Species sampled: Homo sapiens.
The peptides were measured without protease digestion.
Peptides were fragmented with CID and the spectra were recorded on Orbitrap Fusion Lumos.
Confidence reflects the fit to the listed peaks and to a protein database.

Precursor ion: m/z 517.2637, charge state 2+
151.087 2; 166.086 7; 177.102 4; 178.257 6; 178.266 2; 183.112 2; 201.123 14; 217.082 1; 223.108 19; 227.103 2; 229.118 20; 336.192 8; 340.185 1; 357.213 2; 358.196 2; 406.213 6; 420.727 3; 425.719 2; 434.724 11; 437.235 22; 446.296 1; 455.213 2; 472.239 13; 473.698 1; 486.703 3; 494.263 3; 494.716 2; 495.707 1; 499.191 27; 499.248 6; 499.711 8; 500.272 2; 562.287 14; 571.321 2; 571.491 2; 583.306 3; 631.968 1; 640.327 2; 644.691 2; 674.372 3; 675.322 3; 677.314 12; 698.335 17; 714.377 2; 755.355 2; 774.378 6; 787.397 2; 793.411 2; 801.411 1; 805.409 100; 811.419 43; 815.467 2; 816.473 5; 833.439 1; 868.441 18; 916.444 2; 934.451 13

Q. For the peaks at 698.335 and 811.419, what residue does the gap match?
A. They sit 113.084 apart, and that matches leucine or isoleucine (L/I) (residue mass 113.084).

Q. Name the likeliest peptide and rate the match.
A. VEKDPELGF [99%]

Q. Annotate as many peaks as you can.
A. y1 (166.09), a2 (201.12), y2 (223.11), PE internal (227.10), b2 (229.12), y3 (336.19), b3-NH3 (340.19), b3 (357.21), b7^2 (406.21), b8-H2O^2 (425.72), b8^2 (434.72), b4-NH3 (455.21), b4 (472.24), y5 (562.29), y6 (677.31), b6 (698.34), y7-H2O (787.40), b7-H2O (793.41), y7 (805.41), b7 (811.42), b8 (868.44), y8-H2O (916.44), y8 (934.45)